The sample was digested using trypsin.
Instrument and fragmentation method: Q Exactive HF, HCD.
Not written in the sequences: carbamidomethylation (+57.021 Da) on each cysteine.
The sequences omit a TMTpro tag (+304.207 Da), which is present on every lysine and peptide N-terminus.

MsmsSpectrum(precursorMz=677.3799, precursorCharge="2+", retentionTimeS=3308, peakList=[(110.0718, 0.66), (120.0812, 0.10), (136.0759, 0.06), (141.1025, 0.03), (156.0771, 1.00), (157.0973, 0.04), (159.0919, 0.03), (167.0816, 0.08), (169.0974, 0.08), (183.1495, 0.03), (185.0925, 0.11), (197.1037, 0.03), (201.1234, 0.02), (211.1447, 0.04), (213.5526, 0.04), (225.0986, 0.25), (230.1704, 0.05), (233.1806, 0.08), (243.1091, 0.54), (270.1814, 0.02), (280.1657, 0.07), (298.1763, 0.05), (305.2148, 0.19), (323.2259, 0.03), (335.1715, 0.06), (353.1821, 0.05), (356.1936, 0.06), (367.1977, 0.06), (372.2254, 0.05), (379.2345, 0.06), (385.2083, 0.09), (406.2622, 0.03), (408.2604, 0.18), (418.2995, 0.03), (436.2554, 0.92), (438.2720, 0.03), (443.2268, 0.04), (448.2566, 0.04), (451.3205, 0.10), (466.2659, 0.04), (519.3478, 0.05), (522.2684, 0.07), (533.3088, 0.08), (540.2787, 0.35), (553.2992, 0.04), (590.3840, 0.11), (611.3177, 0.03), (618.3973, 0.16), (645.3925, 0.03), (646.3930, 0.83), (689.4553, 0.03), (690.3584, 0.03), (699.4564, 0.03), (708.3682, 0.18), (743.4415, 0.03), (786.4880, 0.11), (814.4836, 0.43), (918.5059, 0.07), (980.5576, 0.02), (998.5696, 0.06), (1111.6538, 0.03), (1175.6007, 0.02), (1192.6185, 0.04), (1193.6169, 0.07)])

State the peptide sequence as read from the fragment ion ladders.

Taking the precursor at m/z 677.3799 with its charge of 2+, we get a neutral mass of 1352.745 Da.

y series from the C-terminal end, starting value H2O + H+ (19.018):
y1 156.0771: +137.0593 = H
y2 243.1091: +87.0320 = S
y3 356.1936: +113.0845 = L/I
y4 443.2268: +87.0332 = S
y5 540.2787: +97.0519 = P
y6 611.3177: +71.0390 = A
y7 708.3682: +97.0505 = P
y9 918.5059: +210.1377 = possibly L/I + P (order not shown)
From the final y ion to the whole peptide (MH+): 435.25 = M with the terminal +304.21

The b series goes from the N-terminus, and its starting value is a proton (1.007):
b1 436.2554: +435.2481 = M with the terminal +304.21
b2 533.3088: +97.0534 = P
b3 646.3930: +113.0842 = L/I
b4 743.4415: +97.0485 = P
b5 814.4836: +71.0421 = A
b7 998.5696: +184.0860 = possibly P + S (order not shown)
b8 1111.6538: +113.0842 = L/I
Remainder from the last b ion to MH+ minus water: 224.09 = possibly H + S (order not shown)

Assigned peptide MPLPAPSLSH, theoretical mass 1352.745 Da. The ladders do not distinguish L from I.

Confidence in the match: 99%
Annotated peaks:
156.0771 → y1
436.2554 → b1
646.3930 → b3
110.0718 → H immonium
243.1091 → y2
814.4836 → b5
540.2787 → y5
225.0986 → y2-H2O
305.2148 → cleaved tag
408.2604 → a1
708.3682 → y7
618.3973 → a3
786.4880 → a5
185.0925 → PS internal
385.2083 → PSLS internal
533.3088 → b2
167.0816 → PS-H2O internal
169.0974 → PA internal
280.1657 → PSL-H2O internal
918.5059 → y9
522.2684 → y5-H2O
356.1936 → y3
998.5696 → b7
379.2345 → PLPA internal
353.1821 → PAPS internal
298.1763 → PSL internal
443.2268 → y4
157.0973 → PS-CO internal
553.2992 → PAPSLS internal
211.1447 → PL internal
466.2659 → PAPSL internal
183.1495 → PL-CO internal
743.4415 → b4
141.1025 → PA-CO internal
1111.6538 → b8
690.3584 → y7-H2O
611.3177 → y6
980.5576 → b7-H2O
201.1234 → SL internal